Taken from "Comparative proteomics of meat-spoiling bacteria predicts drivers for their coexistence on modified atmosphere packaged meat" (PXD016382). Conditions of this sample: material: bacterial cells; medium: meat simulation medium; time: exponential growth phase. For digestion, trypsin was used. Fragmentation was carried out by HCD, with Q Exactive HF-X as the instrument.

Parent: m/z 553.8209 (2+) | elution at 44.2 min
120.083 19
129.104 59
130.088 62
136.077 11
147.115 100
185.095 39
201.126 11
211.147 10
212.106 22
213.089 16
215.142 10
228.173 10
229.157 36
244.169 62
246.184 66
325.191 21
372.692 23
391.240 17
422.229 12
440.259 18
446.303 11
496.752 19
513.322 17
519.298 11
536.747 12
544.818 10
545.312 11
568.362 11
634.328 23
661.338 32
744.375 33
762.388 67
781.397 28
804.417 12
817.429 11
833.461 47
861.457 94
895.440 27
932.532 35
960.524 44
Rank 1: RDLFETVVK 99%
Elemental formula: C50H83N13O15
Calculated monoisotopic mass: 1105.6132 Da
Precursor error: +12.7 ppm
Intensity explained: 67%
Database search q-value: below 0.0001
Identified fragments: imm(F) (120.083), y1-H2O+ (129.104), y1-NH3+ (130.088), y1+ (147.115), internal-TV (201.126), y4-NH3++ (215.142), y2-H2O+ (228.173), y2-NH3+ (229.157), y2+ (246.184), b6-H2O++ (372.692), b7-H2O++ (422.229), y4+ (446.303), parent-H2O++ (544.818), parent-NH3++ (545.312), b5+ (661.338), b6-H2O+ (744.375), b6+ (762.388), a7+ (833.461), b7+ (861.457), a8+ (932.532), b8+ (960.524)